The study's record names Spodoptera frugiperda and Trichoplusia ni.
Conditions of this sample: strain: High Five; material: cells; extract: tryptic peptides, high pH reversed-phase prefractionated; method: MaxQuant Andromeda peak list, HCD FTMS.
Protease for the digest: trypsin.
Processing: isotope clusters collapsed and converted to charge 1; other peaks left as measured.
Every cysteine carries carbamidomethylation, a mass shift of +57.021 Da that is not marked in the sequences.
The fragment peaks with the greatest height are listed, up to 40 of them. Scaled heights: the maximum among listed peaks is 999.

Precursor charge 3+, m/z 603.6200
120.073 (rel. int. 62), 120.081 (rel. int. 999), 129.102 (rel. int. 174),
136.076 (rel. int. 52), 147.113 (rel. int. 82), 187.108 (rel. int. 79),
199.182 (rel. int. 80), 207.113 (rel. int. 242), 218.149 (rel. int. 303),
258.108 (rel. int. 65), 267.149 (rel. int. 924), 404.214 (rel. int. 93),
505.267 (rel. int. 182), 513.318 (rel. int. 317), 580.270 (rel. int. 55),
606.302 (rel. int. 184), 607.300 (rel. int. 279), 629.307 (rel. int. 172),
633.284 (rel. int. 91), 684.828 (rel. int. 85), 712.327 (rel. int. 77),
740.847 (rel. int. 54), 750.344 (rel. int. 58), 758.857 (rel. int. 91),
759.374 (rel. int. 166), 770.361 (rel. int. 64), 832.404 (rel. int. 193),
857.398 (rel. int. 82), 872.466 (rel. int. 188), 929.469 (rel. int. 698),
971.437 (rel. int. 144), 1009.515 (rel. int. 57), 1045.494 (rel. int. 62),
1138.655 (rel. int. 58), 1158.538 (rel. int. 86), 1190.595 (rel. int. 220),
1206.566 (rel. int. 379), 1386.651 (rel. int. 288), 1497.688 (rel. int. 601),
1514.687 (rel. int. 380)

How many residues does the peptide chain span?
A total of 16 residues.

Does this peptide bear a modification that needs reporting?
No modifications to list.

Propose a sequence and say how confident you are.
FFQEVNDPAKNDADAK
Estimated confidence: 99%
Next best: none

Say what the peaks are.
120.081 is Imm-F; 129.102 is y1-H2O; 147.113 is y1; 218.149 is y2; 258.108 is int(QE); 267.149 is a2; 404.214 is y4; 580.270 is b10-NH3++; 629.307 is y12++; 633.284 is y6; 684.828 is y13-H2O++; 929.469 is y9; 1158.538 is y11; 1386.651 is y13; 1497.688 is y14-NH3